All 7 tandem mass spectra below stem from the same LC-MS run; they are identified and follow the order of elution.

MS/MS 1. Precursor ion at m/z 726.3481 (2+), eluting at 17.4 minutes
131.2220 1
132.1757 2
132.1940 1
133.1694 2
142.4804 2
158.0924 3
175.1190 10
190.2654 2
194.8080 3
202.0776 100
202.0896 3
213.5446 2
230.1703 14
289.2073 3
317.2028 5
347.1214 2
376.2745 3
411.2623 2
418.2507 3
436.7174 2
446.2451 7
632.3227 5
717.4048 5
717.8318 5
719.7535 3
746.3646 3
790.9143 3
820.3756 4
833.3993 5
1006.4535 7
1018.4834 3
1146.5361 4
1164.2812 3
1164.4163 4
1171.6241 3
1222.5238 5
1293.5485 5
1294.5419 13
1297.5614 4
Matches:
1. (tmt)-SEWNSGQQMR, confident
Mods: a TMT 6/10/11-plex tag on the N-terminus
Molecular formula: C57[13C]4H95N18[15N]O20S
Calculated monoisotopic mass: 1450.6826 Da
Mass error: -0.7 ppm
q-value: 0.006
Neutral mass: 1450.682 Da
Peak labels: 230.1703 (cleaved tag) | 175.1190 (y1) | 1006.4535 (y8) | 446.2451 (b2) | 717.8318 (precursor-NH3(2+)) | 833.3993 (b5) | 317.2028 (b1) | 632.3227 (b3) | 820.3756 (y7) | 1146.5361 (b8) | 418.2507 (a2) | 158.0924 (y1-NH3) | 1018.4834 (b7) | 289.2073 (a1) | 746.3646 (b4)

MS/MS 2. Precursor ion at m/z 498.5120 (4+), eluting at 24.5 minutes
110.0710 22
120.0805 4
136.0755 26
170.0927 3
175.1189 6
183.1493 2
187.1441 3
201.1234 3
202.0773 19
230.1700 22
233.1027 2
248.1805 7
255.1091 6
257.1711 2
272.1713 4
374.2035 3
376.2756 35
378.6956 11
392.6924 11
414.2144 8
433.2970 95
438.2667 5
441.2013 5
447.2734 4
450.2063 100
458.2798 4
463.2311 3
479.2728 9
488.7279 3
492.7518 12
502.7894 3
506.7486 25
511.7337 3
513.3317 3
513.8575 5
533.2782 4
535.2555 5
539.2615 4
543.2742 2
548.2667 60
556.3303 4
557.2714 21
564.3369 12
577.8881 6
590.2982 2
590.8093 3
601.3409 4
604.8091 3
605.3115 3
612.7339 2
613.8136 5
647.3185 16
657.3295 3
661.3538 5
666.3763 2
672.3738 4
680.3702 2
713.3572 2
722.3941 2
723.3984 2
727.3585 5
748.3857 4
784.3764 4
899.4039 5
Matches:
1. (tmt)-SSEGGHDITLSNMGK(tmt), confident
Mods: a TMT 6/10/11-plex tag on the N-terminus and a TMT 6/10/11-plex tag on K15
Molecular formula: C77[13C]8H141N21[15N]2O29S
Calculated monoisotopic mass: 1990.0195 Da
Mass error: -0.3 ppm
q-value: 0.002
Neutral mass: 1990.019 Da
Peak labels: 450.2063 (b7(2+)) | 433.2970 (y2) | 548.2667 (b9-H2O(2+)) | 376.2756 (y1) | 506.7486 (b8(2+)) | 110.0710 (H immonium) | 230.1700 (cleaved tag) | 557.2714 (b9(2+)) | 647.3185 (b5) | 564.3369 (y3) | 392.6924 (b6(2+)) | 613.8136 (b10(2+)) | 899.4039 (b7) | 441.2013 (b7-H2O(2+)) | 661.3538 (y4-NH3) | 748.3857 (y5-NH3) | 784.3764 (b6) | 533.2782 (b3) | 605.3115 (b10-H2O(2+) M+1) | 604.8091 (b10-H2O(2+)) | 374.2035 (y5-H2O(2+)) | 657.3295 (b11(2+)) | 201.1234 (internal LS) | 590.2982 (b4)

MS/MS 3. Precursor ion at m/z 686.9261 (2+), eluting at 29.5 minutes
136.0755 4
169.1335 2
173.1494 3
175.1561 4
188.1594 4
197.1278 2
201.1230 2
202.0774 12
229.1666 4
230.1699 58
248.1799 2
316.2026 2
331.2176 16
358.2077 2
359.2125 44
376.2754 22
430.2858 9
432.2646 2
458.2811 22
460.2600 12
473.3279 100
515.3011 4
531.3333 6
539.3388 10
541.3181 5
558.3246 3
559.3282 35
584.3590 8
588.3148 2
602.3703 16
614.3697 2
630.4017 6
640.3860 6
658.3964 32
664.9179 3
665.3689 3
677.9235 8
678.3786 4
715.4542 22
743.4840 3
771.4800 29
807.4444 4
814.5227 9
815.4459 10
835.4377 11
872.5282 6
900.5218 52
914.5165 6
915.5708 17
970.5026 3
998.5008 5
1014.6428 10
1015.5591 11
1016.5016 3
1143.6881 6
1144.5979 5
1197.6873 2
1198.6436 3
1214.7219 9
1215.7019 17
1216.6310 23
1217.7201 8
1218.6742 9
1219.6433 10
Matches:
1. (tmt)-EVTVLEPK(tmt), confident
Mods: a TMT 6/10/11-plex tag on the N-terminus and a TMT 6/10/11-plex tag on K8
Molecular formula: C57[13C]8H111N11[15N]2O18
Calculated monoisotopic mass: 1371.8379 Da
Mass error: -0.2 ppm
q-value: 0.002
Neutral mass: 1371.838 Da
Peak labels: 473.3279 (y2) | 230.1699 (cleaved tag) | 900.5218 (b6) | 359.2125 (b1) | 559.3282 (b3) | 658.3964 (b4) | 771.4800 (b5) | 458.2811 (b2) | 376.2754 (y1) | 715.4542 (y4) | 915.5708 (y6) | 602.3703 (y3) | 331.2176 (a1) | 1014.6428 (y7) | 814.5227 (y5) | 430.2858 (a2) | 677.9235 (precursor-H2O(2+)) | 584.3590 (y3-H2O) | 640.3860 (b4-H2O) | 531.3333 (a3) | 630.4017 (a4) | 872.5282 (a6) | 541.3181 (b3-H2O) | 743.4840 (a5) | 201.1230 (internal VT)

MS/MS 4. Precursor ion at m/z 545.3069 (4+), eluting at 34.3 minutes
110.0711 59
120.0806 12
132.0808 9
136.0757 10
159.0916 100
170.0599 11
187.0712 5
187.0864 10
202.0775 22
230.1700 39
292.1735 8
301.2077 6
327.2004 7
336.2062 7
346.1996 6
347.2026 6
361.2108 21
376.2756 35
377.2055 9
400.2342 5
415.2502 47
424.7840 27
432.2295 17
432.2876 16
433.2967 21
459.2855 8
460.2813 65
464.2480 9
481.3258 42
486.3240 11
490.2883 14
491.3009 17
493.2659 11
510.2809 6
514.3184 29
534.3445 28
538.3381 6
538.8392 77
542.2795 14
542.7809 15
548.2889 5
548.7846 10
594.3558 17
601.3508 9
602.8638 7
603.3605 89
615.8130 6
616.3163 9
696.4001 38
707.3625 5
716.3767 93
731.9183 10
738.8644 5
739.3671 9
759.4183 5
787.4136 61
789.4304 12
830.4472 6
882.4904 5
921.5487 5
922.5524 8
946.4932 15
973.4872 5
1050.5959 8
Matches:
1. (tmt)-ANVSDAWEDIK(tmt)DK(tmt), confident
Mods: a TMT 6/10/11-plex tag on the N-terminus, a TMT 6/10/11-plex tag on K11 and a TMT 6/10/11-plex tag on K13
Molecular formula: C88[13C]12H159N20[15N]3O30
Calculated monoisotopic mass: 2177.1937 Da
Mass error: +2.2 ppm
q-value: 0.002
Neutral mass: 2177.198 Da
Peak labels: 159.0916 (W immonium) | 716.3767 (b5) | 603.3605 (y6(2+)) | 538.8392 (y5(2+)) | 787.4136 (b6) | 415.2502 (b2) | 481.3258 (y4(2+)) | 230.1700 (cleaved tag) | 696.4001 (y7(2+)) | 376.2756 (y1) | 514.3184 (b3) | 424.7840 (y3(2+)) | 594.3558 (y6-H2O(2+)) | 491.3009 (y2) | 789.4304 (y9(2+)) | 486.3240 (a3) | 731.9183 (y8(2+)) | 601.3508 (b4) | 301.2077 (b1) | 882.4904 (y11(2+)) | 973.4872 (b7) | 759.4183 (a6) | 187.0712 (internal DA)

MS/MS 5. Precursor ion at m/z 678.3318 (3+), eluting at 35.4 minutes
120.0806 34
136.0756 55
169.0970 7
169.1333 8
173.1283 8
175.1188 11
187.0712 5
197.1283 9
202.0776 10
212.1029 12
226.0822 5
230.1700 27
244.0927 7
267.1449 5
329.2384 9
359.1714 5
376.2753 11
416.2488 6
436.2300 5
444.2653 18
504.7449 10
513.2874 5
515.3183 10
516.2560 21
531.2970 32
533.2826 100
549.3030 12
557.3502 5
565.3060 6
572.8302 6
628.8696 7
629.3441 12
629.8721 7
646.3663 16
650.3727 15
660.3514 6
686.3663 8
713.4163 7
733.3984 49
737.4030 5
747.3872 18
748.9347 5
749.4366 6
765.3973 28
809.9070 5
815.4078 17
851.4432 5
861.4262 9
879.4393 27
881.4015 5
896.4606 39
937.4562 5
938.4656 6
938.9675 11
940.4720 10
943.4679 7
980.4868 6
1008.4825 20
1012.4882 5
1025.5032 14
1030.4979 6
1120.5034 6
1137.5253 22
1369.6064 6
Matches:
1. (tmt)-VDSFSNEEYSIPNFR, confident
Mods: a TMT 6/10/11-plex tag on the N-terminus
Molecular formula: C88[13C]4H134N21[15N]O30
Calculated monoisotopic mass: 2031.9741 Da
Mass error: -0.2 ppm
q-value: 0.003
Neutral mass: 2031.974 Da
Peak labels: 533.2826 (y4) | 136.0756 (Y immonium) | 733.3984 (y6) | 896.4606 (y7) | 120.0806 (F immonium) | 531.2970 (b3) | 765.3973 (b5) | 230.1700 (cleaved tag) | 879.4393 (b6) | 1137.5253 (b8) | 516.2560 (y4-NH3) | 1008.4825 (b7) | 747.3872 (b5-H2O) | 444.2653 (b2) | 646.3663 (y5) | 1025.5032 (y8) | 212.1029 (internal PN) | 629.3441 (y5-NH3) | 175.1188 (y1) | 504.7449 (y8-NH3(2+)) | 861.4262 (b6-H2O) | 329.2384 (b1) | 244.0927 (internal NE) | 1369.6064 (b10-H2O) | 660.3514 (b4-H2O) | 980.4868 (a7) | 1120.5034 (b8-NH3) | 359.1714 (internal PNF) | 737.4030 (a5) | 436.2300 (y3) | 226.0822 (internal NE-H2O) | 513.2874 (b3-H2O) | 267.1449 (y4(2+)) | 851.4432 (a6)

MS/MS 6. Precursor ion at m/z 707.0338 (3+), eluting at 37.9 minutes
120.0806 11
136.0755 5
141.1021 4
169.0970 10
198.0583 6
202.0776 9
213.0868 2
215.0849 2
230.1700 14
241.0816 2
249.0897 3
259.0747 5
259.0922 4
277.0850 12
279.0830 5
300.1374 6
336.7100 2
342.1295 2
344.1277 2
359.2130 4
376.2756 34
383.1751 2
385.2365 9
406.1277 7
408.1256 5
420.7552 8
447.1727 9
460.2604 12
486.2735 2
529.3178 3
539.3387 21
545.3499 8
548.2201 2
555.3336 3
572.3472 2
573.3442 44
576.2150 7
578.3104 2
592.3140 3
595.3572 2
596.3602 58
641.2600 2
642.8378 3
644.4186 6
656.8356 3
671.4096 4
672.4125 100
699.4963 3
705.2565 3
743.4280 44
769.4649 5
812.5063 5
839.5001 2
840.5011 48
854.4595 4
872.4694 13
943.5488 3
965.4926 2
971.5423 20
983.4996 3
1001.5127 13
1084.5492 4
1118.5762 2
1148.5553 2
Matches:
1. (tmt)-ETIVPAMM(ox)EEFGYK(tmt), confident
Mods: a TMT 6/10/11-plex tag on the N-terminus, oxidation on M8 and a TMT 6/10/11-plex tag on K14
Molecular formula: C90[13C]8H153N17[15N]2O28S2
Calculated monoisotopic mass: 2118.0783 Da
Mass error: +0.6 ppm
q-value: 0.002
Neutral mass: 2118.080 Da
Peak labels: 672.4125 (b4) | 596.3602 (y3) | 840.5011 (b6) | 743.4280 (y4) | 573.3442 (b3) | 376.2756 (y1) | 539.3387 (y2) | 971.5423 (b7) | 230.1700 (cleaved tag) | 1001.5127 (y6) | 872.4694 (y5) | 277.0850 (internal M(ox)E) | 460.2604 (b2) | 120.0806 (F immonium) | 169.0970 (internal PA) | 447.1727 (internal PAMM(ox)) | 545.3499 (a3) | 576.2150 (internal PAMM(ox)E) | 406.1277 (internal M(ox)EE) | 644.4186 (a4) | 300.1374 (internal PAM) | 259.0747 (internal M(ox)E-H2O) | 136.0755 (Y immonium) | 279.0830 (internal MM(ox)) | 769.4649 (b5) | 812.5063 (a6) | 408.1256 (internal MM(ox)E) | 141.1021 (internal PA-CO) | 854.4595 (y5-H2O) | 359.2130 (b1) | 1084.5492 (y7-CH4SO) | 259.0922 (internal EE) | 705.2565 (internal PAMM(ox)EE) | 983.4996 (y6-H2O) | 943.5488 (a7) | 249.0897 (internal M(ox)E-CO) | 555.3336 (b3-H2O) | 241.0816 (internal EE-H2O) | 1118.5762 (b8) | 1148.5553 (y7)

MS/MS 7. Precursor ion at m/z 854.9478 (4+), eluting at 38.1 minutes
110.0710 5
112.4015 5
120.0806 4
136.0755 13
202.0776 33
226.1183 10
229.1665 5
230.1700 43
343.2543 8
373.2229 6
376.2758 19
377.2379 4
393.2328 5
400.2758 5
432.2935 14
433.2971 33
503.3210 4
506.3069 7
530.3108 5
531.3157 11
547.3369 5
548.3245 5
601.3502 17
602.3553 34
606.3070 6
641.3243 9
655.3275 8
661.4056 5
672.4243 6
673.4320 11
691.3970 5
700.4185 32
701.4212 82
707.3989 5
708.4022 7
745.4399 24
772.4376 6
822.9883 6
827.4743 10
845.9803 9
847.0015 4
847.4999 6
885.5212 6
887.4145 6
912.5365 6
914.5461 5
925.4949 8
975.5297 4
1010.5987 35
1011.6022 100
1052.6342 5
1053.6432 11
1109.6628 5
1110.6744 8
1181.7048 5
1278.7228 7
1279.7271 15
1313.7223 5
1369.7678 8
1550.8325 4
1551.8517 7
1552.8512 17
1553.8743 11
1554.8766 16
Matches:
1. (tmt)-FVQSYAGNNATGSSYLITPQIETPTGNK(tmt), probable
Mods: a TMT 6/10/11-plex tag on the N-terminus and a TMT 6/10/11-plex tag on K28
Molecular formula: C146[13C]8H240N36[15N]2O49
Calculated monoisotopic mass: 3415.7665 Da
Mass error: -1.3 ppm
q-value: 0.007
Neutral mass: 3415.762 Da
Peak labels: 230.1700 (cleaved tag) | 745.4399 (y5) | 376.2758 (y1) | 136.0755 (Y immonium) | 925.4949 (b6) | 373.2229 (y5(2+)) | 530.3108 (y3-NH3) | 1313.7223 (y10) | 691.3970 (b4) | 547.3369 (y3) | 377.2379 (b1) | 120.0806 (F immonium) | 975.5297 (y7)

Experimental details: Species: Chryseobacterium sp. P567. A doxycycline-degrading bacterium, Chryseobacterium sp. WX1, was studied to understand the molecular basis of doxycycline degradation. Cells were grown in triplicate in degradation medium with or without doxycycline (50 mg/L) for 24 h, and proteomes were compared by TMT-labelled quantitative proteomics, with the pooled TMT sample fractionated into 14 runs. Recorded for this sample: strain: WX1; material: cells; time: 24 h; medium: doxycycline degradation medium. The enzyme used for digestion was trypsin. Peptides were fragmented with HCD and the spectra were recorded on Orbitrap Exploris 480.